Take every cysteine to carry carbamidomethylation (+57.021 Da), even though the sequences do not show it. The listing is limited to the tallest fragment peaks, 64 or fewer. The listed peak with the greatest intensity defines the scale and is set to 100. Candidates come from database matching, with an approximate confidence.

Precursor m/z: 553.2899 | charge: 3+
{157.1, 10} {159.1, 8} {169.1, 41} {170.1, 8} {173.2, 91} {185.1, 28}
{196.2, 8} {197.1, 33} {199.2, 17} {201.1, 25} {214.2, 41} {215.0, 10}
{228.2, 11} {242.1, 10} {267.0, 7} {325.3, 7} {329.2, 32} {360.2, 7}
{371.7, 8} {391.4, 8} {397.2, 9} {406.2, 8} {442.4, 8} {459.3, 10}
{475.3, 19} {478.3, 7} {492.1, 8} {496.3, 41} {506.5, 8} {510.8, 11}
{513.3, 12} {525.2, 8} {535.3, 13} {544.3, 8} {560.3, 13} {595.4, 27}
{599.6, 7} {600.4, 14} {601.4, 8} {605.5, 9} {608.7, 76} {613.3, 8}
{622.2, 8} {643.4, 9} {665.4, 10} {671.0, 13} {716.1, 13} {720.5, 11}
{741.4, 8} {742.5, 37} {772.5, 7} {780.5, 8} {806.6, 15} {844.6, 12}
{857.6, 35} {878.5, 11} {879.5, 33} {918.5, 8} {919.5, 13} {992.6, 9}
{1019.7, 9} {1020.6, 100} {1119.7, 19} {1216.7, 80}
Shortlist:
1. TVQIPVYDFVSHSR[Label:13C(6)15N(4)] (prob. 0.99)
Modifications: a heavy SILAC label on R14
Molecular formula: C69[13C]6H114N16[15N]4O22
Precursor error: -1.2 ppm
Share of listed intensity explained: 55%
Backbone bonds with an ion: 10 of 13
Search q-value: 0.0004
Species: Homo sapiens
Order not shown by the fragments: T1-V2, S11-S13
Ions assigned: 185.1 = y1 +R[Label:13C(6)15N(4)]; 496.3 = y4 +SHS; 595.4 = y5 +V; 742.5 = y6 +F; 371.7 = y6++; 857.6 = y7 +D; 1020.6 = y8 +Y; 510.8 = y8++; 1119.7 = y9 +V; 560.3 = y9++; 1216.7 = y10 +P; 608.7 = y10++; 665.4 = y11++ +I; 201.1 = b2 +TV; 329.2 = b3 +Q; 442.4 = b4 +I; 391.4 = y3-H2O; 478.3 = y4-H2O; 720.5 = y12-H2O++; 173.2 = a2

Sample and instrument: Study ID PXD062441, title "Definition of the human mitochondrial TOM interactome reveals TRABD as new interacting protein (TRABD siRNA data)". The sample originates from Homo sapiens. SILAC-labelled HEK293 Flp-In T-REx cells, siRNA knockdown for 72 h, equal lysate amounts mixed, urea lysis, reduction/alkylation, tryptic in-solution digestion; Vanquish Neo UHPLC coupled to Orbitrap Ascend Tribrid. Recorded for this sample: strain: HEK293 Flp-In T-REx; material: whole cell lysate; medium: SILAC DMEM high glucose with 10% dialyzed FBS; time: 72 h after siRNA transfection; silac mix: TRABD siRNA versus non-targeting siRNA. The enzyme used for digestion was trypsin. The instrument in this experiment was Orbitrap Ascend; ions were fragmented by HCD. MS2 resolution: low (0.5 m/z tolerance).